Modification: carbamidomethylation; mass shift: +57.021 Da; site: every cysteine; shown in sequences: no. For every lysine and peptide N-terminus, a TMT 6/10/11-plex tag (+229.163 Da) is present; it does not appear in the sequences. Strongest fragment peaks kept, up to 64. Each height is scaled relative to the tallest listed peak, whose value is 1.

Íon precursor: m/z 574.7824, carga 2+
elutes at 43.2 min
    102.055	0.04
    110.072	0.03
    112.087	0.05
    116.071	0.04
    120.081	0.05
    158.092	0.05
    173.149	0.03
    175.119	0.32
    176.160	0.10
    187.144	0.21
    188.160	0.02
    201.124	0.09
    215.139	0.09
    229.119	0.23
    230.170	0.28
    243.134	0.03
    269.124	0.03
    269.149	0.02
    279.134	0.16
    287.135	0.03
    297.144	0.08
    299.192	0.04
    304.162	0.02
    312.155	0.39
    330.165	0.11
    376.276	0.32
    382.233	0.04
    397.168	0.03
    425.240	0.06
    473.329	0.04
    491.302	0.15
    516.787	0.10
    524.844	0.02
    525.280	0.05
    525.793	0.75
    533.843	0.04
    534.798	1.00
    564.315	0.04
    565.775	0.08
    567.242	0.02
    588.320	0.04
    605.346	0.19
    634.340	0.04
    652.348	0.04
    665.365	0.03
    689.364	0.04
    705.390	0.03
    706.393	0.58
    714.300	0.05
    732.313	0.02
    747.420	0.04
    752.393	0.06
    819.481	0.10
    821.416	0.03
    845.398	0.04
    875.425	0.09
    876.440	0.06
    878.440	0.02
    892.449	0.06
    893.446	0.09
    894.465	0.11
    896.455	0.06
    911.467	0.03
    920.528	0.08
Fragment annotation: immonium E (102.055); immonium R-NH3 (112.087); immonium F (120.081); y_1-NH3 (158.092); y_1 (175.119); intact tag (230.170); y_2-NH3 (287.135); y_2 (304.162); b_1 (397.168); precursor-H3PO4++ (525.793); y_4 (564.315); precursor-H2O++ (565.775); b_3-H2O (567.242); b_4-H3PO4 (634.340); y_5 (665.365); b_4-H2O (714.300); b_4 (732.313); b_5-H3PO4 (747.420); y_6 (752.393); b_5 (845.398)
Best hit: S(+79.97)STFLER (very high)
Mods: phosphorylation on S1
Molecular formula: C44[13C]4H79N11[15N]O18P
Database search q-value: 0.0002
Protein: Electrogenic sodium bicarbonate cotransporter 1 (Slc4a4, O88343)

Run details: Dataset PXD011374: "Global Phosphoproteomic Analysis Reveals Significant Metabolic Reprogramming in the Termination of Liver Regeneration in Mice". Organism(s): Mus musculus. Conditions of this sample: material: liver; extract: phosphopeptides (IMAC enrichment). Peptides were produced with trypsin as the protease. Fragment spectra were generated by HCD and measured on Q Exactive Plus.